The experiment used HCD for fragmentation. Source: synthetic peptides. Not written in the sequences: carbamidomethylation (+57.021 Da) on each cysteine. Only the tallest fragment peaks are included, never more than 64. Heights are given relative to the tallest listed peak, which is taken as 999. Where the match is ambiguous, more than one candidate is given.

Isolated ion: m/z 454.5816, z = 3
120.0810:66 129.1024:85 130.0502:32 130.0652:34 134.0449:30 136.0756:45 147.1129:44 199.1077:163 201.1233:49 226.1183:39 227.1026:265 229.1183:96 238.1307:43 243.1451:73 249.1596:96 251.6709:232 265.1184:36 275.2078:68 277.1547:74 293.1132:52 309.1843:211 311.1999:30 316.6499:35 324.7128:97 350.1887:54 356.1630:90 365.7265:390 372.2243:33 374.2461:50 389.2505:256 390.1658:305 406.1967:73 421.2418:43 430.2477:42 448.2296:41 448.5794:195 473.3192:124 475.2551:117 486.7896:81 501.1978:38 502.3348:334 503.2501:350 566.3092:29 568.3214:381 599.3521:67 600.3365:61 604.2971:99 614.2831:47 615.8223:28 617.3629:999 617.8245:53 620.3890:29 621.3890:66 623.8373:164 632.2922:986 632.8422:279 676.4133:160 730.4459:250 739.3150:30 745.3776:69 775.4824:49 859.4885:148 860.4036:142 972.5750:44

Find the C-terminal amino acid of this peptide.
It is lysine (K).

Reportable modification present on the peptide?
Nope.

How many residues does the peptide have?
11 residues.

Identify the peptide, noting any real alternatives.
PEYLEIDINKK
Estimated probability: 99%

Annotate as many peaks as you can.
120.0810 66 n/a
129.1024 85 y1-H2O
130.0502 32 n/a
130.0652 34 n/a
134.0449 30 n/a
136.0756 45 Imm-Y
147.1129 44 y1
199.1077 163 a2
201.1233 49 ID-CO internal
226.1183 39 n/a
227.1026 265 b2
229.1183 96 ID internal
238.1307 43 n/a
243.1451 73 NK internal
249.1596 96 YL-CO internal
251.6709 232 y4²⁺
265.1184 36 EY-CO internal
275.2078 68 y2
277.1547 74 YL internal
293.1132 52 EY internal
309.1843 211 y5²⁺
311.1999 30 n/a
316.6499 35 n/a
324.7128 97 n/a
350.1887 54 n/a
356.1630 90 n/a
365.7265 390 y6²⁺
372.2243 33 y3-NH3
374.2461 50 n/a
389.2505 256 y3
390.1658 305 b3
406.1967 73 EYL internal
421.2418 43 y7-H2O²⁺
430.2477 42 y7²⁺
448.2296 41 n/a
448.5794 195 parent-H2O³⁺
473.3192 124 n/a
475.2551 117 a4
486.7896 81 y8²⁺
501.1978 38 n/a
502.3348 334 y4
503.2501 350 b4
566.3092 29 n/a
568.3214 381 y9²⁺
599.3521 67 y5-H2O
600.3365 61 y5-NH3
604.2971 99 a5
614.2831 47 b5-H2O
615.8223 28 n/a
617.3629 999 y5
617.8245 53 n/a
620.3890 29 n/a
621.3890 66 n/a
623.8373 164 y10-H2O²⁺
632.2922 986 b5
632.8422 279 y10²⁺
676.4133 160 n/a
730.4459 250 y6
739.3150 30 n/a
745.3776 69 b6
775.4824 49 n/a
859.4885 148 y7
860.4036 142 b7
972.5750 44 y8